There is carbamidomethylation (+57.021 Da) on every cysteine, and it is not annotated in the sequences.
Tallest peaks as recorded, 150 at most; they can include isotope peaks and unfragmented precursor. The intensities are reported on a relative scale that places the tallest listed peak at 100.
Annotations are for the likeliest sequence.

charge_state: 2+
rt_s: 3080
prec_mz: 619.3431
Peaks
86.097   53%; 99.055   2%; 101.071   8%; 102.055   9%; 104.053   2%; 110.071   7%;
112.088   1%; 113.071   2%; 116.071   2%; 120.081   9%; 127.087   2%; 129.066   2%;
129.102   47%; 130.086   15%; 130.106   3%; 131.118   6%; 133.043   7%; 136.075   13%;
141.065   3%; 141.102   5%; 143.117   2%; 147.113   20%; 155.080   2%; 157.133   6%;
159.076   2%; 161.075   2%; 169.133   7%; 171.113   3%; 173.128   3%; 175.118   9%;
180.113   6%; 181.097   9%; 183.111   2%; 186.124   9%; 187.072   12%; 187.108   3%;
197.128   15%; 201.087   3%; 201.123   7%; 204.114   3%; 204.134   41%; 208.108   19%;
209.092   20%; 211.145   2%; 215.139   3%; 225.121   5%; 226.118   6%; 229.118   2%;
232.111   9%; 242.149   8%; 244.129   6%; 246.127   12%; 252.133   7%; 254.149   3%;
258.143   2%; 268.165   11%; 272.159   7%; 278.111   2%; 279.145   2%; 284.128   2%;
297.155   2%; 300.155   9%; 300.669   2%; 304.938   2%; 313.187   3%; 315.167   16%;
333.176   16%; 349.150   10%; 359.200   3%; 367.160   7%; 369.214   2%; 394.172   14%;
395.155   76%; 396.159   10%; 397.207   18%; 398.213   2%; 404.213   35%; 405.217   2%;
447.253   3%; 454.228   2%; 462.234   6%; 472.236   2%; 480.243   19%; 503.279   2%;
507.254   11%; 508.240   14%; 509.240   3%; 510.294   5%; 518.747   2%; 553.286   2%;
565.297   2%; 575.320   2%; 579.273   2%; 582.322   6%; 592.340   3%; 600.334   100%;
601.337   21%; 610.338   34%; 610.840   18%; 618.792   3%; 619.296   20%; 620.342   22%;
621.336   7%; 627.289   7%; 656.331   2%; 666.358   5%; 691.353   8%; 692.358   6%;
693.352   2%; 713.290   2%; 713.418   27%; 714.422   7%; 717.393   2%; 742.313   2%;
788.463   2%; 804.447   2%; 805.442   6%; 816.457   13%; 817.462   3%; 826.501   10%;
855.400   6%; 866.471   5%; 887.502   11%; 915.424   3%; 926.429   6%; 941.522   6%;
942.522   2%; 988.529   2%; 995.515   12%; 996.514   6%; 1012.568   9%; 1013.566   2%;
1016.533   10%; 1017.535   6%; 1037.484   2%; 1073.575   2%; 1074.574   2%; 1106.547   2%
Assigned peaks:
147.113 y1
204.134 y2
333.176 y3
404.213 y4
503.279 y5
600.334 y6
300.669 y6^2
713.418 y7
826.501 y8
941.522 y9
1012.568 y10
226.118 b2
297.155 b3
129.102 y1-H2O
130.086 y1-NH3
186.124 y2-H2O
187.108 y2-NH3
315.167 y3-H2O
582.322 y6-H2O
208.108 b2-H2O
209.092 b2-NH3
279.145 b3-H2O
394.172 b4-H2O
395.155 b4-NH3
507.254 b5-H2O
508.240 b5-NH3
717.393 b7-H2O
816.457 b8-H2O
887.502 b9-H2O
1016.533 b10-H2O
101.071 a1
610.338 precursor-H2O^2
143.117 VA-CO internal
159.076 AD-CO internal
169.133 PV-CO internal
171.113 VA internal
187.072 AD internal
197.128 PV internal
201.087 AE internal
201.123 DI-CO internal
211.145 IP internal
229.118 DI internal
268.165 PVA internal
300.155 ADI internal
397.207 PADI internal
454.228 PVAEG internal
510.294 PADII internal
86.097 L/I immonium
102.055 E immonium
130.106 y1-H2O iso1
396.159 b4-NH3 iso1
398.213 PADI internal iso1
405.217 y4 iso1
509.240 b5-NH3 iso1
601.337 y6 iso1
610.840 precursor-H2O^2 iso1
714.422 y7 iso1
817.462 b8-H2O iso1
942.522 y9 iso1
1013.566 y10 iso1
1017.535 b10-H2O iso1
Top hit: QPADIIPVAEGK
Posterior probability: 99%
Mods: none
Elemental formula: C55H92N14O18
Calculated mass: 1236.6714 Da
Mass error: +0.2 ppm
Matched intensity: 69%
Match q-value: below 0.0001
Precursor neutral mass: 1236.672 Da

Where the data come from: The sample derives from Dreissena polymorpha. The proteins had been digested by trypsin. Run on Q Exactive.